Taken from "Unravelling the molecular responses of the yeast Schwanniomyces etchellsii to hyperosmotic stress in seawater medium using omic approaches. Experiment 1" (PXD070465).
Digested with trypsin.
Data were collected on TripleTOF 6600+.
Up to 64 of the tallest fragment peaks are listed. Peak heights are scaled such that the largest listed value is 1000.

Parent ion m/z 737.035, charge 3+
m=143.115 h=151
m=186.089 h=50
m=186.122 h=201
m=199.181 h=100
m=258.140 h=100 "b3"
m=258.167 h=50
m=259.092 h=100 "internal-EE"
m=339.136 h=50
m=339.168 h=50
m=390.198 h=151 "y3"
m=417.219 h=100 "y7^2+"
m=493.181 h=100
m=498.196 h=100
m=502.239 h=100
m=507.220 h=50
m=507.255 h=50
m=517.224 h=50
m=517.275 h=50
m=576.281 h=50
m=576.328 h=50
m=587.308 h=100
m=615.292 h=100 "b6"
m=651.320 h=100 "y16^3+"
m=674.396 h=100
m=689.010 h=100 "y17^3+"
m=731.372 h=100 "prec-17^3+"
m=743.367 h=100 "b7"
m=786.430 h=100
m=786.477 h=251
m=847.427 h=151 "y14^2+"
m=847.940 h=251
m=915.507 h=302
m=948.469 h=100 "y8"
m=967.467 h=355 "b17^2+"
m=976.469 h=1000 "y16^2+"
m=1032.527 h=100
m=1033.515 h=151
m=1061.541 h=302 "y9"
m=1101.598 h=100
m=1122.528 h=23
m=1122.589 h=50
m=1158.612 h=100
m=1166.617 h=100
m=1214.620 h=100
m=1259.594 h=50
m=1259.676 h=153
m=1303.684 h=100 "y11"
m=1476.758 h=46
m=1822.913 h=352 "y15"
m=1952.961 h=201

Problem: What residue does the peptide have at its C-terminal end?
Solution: That is lysine (K).

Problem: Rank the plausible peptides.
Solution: SGIEEVQYEILDKISDNEK
Posterior probability: 99%